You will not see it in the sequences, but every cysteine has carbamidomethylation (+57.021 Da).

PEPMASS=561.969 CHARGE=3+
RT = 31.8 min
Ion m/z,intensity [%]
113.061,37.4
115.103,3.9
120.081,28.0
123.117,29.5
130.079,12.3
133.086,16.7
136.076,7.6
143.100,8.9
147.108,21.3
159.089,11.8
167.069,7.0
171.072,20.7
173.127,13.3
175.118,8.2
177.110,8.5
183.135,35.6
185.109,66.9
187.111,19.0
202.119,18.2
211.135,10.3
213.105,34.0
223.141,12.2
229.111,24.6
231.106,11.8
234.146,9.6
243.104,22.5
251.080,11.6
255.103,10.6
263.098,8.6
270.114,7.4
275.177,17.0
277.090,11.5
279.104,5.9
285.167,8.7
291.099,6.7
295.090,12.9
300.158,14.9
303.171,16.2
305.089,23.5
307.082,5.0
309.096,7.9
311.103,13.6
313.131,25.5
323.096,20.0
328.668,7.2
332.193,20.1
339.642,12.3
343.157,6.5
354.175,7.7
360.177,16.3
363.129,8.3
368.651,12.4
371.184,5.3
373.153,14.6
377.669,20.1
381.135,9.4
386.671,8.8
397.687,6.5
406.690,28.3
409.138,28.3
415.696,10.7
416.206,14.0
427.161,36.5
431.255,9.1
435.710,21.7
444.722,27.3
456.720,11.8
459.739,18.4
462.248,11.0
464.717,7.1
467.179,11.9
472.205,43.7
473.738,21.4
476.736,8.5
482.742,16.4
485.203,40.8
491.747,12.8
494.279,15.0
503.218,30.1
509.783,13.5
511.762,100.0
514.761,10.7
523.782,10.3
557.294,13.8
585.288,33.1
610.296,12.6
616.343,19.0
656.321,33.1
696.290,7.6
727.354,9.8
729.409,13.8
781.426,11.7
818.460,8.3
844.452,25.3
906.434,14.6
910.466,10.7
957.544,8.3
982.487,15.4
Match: [Delta:H(2)C(2)]-SVSDGIAALDLNAVANK, probability 40%; or none of these, probability 60%
Interpreted peaks: b3 = 300.158; y3 = 332.193; y4 = 431.255; b5 = 472.205; a6 = 557.294; b6 = 585.288; y6 = 616.343; b7 = 656.321; b8 = 727.354; y8 = 844.452; y9 = 957.544

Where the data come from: The specimen is from Homo sapiens. Digest: trypsin. The experiment used Orbitrap Exploris 480 as its mass spectrometer.